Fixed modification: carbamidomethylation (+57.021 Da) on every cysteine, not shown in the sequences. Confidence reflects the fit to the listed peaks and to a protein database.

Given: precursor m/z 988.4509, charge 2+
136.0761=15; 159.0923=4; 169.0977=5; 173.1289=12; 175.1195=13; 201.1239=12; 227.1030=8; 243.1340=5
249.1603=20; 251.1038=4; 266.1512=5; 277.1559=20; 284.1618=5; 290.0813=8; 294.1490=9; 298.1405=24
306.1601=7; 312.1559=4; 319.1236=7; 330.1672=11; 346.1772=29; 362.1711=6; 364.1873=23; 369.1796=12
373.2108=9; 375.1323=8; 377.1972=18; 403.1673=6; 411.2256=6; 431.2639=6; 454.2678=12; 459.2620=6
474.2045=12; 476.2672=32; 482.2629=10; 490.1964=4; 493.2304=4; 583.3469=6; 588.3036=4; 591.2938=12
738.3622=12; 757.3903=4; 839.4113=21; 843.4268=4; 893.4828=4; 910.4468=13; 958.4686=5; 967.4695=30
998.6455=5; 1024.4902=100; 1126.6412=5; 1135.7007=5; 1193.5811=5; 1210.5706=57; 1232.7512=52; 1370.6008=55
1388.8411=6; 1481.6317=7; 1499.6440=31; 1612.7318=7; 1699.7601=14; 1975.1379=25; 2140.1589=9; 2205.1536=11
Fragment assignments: 175.1195 y1 | 306.1601 y2 | 377.1972 y3 | 476.2672 y4 | 591.2938 y5 | 738.3622 y6 | 839.4113 y7 | 910.4468 y8 | 967.4695 y9 | 1024.4902 y10 | 1210.5706 y11 | 1370.6008 y12 | 1499.6440 y13 | 1612.7318 y14 | 1699.7601 y15 | 277.1559 b2 | 364.1873 b3 | 1481.6317 y13-H2O | 346.1772 b3-H2O | 459.2620 b4-H2O | 588.3036 b5-H2O | 249.1603 a2 | 173.1289 int. SL-CO | 201.1239 int. SL | 243.1340 int. LE | 251.1038 int. YS | 290.0813 int. EC | 312.1559 int. SLE-H2O | 330.1672 int. SLE | 362.1711 int. FDV | 403.1673 int. LEC | 490.1964 int. SLEC | 493.2304 int. YSLE | 136.0761 Imm-Y | 159.0923 Imm-W
First choice: LYSLECWGGATFDVAMR (very high)
Mods: only the fixed ones; Elemental formula: C88H130N22O26S2; Theoretical neutral mass: 1974.8968 Da; Intensity explained: 69%; Cleavages seen: 15 of 16; Precursor neutral mass: 1974.887 Da; Cleavage: one end was not made by the enzyme; Stretches of unproven order: L1-Y2

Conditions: In terms of species, the sample is from Sordaria macrospora. Sample details: material: mycelium; medium: Sordaria Westergaard's medium with 50 nM biotin and 40 mg/L arginine; time: 4 days growth; treatment: biotin boost 10 µM, 30 min; extract: biotin affinity purification (Strep-Tactin). Digestion: trypsin. The mass spectrometer was Q Exactive HF. Fragment peaks have been charge-reduced to 1+ wherever their charge could be determined.